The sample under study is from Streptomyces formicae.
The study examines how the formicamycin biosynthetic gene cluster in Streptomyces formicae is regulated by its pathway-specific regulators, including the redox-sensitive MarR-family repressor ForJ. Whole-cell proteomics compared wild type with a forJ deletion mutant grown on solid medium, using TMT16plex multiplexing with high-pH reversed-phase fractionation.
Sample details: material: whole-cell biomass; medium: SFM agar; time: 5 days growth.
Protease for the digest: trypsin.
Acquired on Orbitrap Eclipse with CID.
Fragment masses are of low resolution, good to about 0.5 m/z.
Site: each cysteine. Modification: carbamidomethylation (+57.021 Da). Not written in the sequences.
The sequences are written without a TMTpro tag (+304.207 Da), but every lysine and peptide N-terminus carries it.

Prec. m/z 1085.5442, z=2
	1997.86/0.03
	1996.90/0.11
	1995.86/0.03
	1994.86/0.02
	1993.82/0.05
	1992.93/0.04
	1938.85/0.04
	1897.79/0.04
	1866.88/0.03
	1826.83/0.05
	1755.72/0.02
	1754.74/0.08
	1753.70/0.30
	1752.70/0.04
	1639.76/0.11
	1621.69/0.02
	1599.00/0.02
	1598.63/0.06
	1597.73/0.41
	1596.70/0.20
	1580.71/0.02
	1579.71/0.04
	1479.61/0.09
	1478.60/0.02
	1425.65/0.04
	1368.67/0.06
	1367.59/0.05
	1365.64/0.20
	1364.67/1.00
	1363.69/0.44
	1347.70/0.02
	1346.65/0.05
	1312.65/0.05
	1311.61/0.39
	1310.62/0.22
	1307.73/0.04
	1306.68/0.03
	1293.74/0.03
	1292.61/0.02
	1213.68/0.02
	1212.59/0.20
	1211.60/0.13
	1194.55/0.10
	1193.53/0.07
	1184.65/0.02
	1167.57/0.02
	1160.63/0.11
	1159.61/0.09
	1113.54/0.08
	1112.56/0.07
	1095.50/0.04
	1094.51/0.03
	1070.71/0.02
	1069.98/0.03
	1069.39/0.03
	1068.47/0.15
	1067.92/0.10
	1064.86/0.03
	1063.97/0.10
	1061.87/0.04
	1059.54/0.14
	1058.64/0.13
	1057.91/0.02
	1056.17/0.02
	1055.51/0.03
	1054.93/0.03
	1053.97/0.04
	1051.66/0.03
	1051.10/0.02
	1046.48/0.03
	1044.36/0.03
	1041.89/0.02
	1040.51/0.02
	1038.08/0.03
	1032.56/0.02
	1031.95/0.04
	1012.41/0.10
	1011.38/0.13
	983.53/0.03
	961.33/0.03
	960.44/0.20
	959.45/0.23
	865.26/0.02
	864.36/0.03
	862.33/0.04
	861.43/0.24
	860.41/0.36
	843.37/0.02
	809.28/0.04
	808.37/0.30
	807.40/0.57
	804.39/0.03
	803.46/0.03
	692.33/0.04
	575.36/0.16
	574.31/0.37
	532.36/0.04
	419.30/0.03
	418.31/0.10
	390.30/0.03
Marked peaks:
574.31,y_6+
803.46,y_9+ +GGD
860.41,y_10+ +G
959.45,y_11+ +V
1058.64,y_12+ +V
1159.61,y_13+ +T
1306.68,y_14+ +F
1363.69,y_15+ +G
1752.70,y_18+ +NCD
418.31,b_1+ +L
532.36,b_2+ +N
692.33,b_3+ +C
807.40,b_4+ +D
864.36,b_5+ +G
1011.38,b_6+ +F
1112.56,b_7+ +T
1211.60,b_8+ +V
1310.62,b_9+ +V
1367.59,b_10+ +G
1596.70,b_13+ +GGD
1995.86,b_18+
843.37,y_10-NH3+
1040.51,y_12-H2O+
1346.65,y_15-NH3+
1621.69,y_17-NH3+
1094.51,b_7-H2O+
1095.50,b_7-NH3+
1193.53,b_8-H2O+
1194.55,b_8-NH3+
1292.61,b_9-H2O+
1579.71,b_13-NH3+
390.30,a_1+
983.53,a_6+
419.30,b_1+ M+1
575.36,y_6+ M+1
808.37,b_4+ M+1
861.43,y_10+ M+1
1012.41,b_6+ M+1
1347.70,y_15-NH3+ M+1
1580.71,b_13-NH3+ M+1
Peptide matches:
* LNCDGFTVVGGGDSAAAVR (0.99)
Modifications: only the fixed ones
Formula: C85[13C]7H149N25[15N]2O31S
Calculated mass: 2169.0809 Da
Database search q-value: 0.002
Protein's organism: Streptomyces formicae
Neutral mass: 2169.074 Da
Residues the ladder does not order: G11-D13, S14-V18